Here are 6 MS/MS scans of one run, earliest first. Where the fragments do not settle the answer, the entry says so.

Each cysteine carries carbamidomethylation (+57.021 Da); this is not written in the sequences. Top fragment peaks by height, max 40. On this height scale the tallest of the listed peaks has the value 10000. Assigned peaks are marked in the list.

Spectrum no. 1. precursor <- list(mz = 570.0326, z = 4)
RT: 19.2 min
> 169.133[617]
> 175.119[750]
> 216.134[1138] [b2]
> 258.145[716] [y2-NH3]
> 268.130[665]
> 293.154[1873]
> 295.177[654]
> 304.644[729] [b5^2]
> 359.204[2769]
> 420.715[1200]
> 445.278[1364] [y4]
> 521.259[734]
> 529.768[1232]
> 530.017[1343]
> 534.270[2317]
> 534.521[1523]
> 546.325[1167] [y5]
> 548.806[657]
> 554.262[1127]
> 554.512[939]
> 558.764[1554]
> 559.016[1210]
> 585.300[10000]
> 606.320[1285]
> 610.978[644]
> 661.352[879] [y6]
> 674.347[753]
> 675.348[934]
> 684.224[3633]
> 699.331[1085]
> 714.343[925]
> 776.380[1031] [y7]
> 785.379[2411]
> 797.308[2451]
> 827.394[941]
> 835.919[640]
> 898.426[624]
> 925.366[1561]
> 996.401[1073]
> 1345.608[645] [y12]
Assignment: SKS[Phospho]PKPVKPVEDEDDTGLQK
Certainty: 85%
Alternative assignments: none

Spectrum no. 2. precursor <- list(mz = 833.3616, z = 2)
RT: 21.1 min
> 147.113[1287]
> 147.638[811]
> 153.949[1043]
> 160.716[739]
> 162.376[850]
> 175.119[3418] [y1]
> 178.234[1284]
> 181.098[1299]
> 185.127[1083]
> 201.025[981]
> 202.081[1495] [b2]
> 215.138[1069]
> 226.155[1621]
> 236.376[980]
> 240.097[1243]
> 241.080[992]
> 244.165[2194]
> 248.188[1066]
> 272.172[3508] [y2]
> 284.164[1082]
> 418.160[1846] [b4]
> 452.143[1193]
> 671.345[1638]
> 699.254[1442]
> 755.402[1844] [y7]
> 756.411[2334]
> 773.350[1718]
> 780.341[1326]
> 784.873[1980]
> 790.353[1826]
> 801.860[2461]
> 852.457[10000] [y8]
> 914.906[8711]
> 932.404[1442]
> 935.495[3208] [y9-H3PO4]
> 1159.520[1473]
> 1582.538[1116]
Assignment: SNDTSQT[Phospho]PPGETVPR
Certainty: 95%
Alternative assignments: none

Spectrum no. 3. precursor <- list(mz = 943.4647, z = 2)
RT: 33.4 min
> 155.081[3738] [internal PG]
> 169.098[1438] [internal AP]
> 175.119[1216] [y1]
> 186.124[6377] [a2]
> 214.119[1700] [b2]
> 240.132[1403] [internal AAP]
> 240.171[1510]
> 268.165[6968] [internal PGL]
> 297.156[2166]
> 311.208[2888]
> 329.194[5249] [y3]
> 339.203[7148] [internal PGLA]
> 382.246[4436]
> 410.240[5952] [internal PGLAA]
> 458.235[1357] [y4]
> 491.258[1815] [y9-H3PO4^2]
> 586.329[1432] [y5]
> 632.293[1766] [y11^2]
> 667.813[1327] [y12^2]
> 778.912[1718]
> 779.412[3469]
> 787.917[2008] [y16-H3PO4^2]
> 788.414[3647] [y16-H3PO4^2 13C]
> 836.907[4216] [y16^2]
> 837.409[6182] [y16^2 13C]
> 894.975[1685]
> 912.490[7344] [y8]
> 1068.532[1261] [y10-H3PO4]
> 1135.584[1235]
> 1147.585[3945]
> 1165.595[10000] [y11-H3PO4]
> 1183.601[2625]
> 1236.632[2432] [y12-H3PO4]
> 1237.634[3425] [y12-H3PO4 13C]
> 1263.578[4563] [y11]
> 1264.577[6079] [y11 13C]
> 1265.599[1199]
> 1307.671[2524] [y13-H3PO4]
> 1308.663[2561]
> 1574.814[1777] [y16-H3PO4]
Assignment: NVPGLAAPSS[Phospho]PTQKEGPR
Certainty: 95%
Alternative assignments: none

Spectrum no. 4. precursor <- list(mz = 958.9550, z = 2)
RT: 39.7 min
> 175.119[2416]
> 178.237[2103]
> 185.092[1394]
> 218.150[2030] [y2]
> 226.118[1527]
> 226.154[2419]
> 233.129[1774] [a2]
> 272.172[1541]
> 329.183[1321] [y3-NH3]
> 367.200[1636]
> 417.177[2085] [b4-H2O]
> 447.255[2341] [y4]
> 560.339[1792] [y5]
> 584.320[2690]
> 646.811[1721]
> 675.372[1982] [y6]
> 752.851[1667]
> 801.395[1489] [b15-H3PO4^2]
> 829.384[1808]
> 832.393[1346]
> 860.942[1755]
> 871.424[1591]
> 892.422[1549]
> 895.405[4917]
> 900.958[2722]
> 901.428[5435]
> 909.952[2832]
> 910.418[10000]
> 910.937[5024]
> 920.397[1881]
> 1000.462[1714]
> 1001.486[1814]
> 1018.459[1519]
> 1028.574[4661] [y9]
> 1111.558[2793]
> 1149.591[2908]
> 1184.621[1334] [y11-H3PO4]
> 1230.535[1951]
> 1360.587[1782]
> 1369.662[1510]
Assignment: YPSSISSS[Phospho]PQKDLTQAK
Certainty: 70%
Alternative assignments: YPSSISS[Phospho]SPQKDLTQAK [10%]

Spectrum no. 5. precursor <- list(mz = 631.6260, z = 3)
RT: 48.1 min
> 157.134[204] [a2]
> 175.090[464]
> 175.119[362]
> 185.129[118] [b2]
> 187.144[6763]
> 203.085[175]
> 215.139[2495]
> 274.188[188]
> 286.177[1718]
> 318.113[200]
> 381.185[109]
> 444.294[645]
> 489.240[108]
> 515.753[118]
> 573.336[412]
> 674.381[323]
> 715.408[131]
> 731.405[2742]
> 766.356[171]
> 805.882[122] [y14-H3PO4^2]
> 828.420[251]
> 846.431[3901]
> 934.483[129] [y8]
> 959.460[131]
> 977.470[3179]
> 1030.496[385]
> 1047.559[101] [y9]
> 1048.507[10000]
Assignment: ALS[Phospho]DSYELSTDLQDKK
Certainty: 40%
Alternative assignments: ALSDS[Phospho]YELSTDLQDKK [20%]

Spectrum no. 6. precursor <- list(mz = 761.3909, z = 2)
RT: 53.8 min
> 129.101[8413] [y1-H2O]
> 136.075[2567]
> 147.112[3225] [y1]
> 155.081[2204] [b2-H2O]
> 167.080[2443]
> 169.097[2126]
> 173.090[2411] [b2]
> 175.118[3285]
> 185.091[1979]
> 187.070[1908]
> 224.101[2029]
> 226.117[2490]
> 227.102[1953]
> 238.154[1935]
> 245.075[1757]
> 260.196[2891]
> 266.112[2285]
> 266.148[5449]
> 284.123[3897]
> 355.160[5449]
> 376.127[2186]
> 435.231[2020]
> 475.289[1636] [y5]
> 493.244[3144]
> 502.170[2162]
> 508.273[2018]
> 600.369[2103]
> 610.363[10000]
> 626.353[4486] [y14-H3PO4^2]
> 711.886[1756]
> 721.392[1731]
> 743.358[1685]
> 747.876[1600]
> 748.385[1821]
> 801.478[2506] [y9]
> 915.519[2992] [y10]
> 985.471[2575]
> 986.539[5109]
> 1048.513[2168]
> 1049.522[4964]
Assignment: ATS[Phospho]PVANGGVLAAVSK
Certainty: 90%
Alternative assignments: none

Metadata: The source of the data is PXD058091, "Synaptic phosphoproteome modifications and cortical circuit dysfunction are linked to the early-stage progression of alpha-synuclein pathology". Sample organism: Mus musculus. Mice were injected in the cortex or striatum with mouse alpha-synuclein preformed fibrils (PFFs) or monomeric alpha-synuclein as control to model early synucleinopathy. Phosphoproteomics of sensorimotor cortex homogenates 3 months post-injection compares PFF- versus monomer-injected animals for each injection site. The sample: strain: C57; material: sensorimotor cortex homogenate; treatment: alpha-synuclein preformed fibrils; time: 3 months post-injection; extract: phosphopeptide enrichment (PolyMAC). The protease used was trypsin. Fragmentation was carried out by HCD, with Orbitrap Fusion Lumos as the instrument.